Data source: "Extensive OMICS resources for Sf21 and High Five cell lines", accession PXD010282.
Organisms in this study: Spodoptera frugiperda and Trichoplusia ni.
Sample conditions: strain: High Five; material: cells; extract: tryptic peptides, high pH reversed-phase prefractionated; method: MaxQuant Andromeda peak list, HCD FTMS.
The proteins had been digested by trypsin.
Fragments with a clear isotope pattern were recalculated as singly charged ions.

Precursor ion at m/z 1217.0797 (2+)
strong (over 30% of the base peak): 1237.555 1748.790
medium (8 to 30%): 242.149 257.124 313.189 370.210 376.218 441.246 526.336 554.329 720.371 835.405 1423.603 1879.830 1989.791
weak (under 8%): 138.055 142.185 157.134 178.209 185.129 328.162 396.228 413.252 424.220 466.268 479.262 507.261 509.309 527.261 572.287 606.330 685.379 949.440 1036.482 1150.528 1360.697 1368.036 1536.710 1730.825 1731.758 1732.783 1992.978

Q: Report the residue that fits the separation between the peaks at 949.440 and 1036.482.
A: The gap comes to 87.042. The residue that fits is serine (S), residue mass 87.032.

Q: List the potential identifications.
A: ALGAQIMPDLWSNSNN(+0.98)NVMGTAK
Estimated confidence: 90%

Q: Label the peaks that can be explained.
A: 157.134 -> a2, 185.129 -> b2, 242.149 -> b3, 257.124 -> GAQ internal, 313.189 -> b4, 370.210 -> LGAQ internal, 376.218 -> y4, 413.252 -> a5, 424.220 -> b5-17, 441.246 -> b5, 507.261 -> y5, 526.336 -> a6, 554.329 -> b6, 606.330 -> y6, 685.379 -> b7, 720.371 -> y7, 835.405 -> y8, 949.440 -> y9, 1036.482 -> y10, 1150.528 -> y11, 1237.555 -> y12, 1423.603 -> y13, 1536.710 -> y14, 1731.758 -> y16-17, 1748.790 -> y16, 1879.830 -> y17

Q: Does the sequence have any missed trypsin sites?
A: No, none.